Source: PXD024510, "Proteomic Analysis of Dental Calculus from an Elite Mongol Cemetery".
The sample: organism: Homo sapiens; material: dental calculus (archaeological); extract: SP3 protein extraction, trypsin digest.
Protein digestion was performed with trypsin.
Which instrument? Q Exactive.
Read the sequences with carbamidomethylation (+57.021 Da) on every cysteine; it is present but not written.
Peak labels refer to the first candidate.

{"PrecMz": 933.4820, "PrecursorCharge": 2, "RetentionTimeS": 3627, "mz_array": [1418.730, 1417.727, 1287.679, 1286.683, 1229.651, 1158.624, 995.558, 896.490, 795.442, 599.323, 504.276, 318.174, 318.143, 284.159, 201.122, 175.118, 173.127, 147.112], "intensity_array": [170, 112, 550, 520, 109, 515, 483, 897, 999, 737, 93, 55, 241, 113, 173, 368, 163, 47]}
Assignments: y(1) +R 175.118, y(5) 599.323, y(7) +PV 795.442, y(8) +T 896.490, y(9) +V 995.558, y(10) +Y 1158.624, y(11) +A 1229.651, y(12) +G 1286.683, y(13) +M 1417.727, b(3)-H2O 318.143, VT-CO internal 173.127, VT internal 201.122, y(12) isotope 1287.679, y(13) isotope 1418.730
Sequence: FSTLMGAYVTPVPAQQR
ID confidence: high
Other possibilities: -
Calculated mass: 1864.9506 Da | Explained intensity: 95% | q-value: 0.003 | Measured neutral mass: 1864.949 Da | Stretches of unproven order: F1-L4, P11-V12, P13-Q16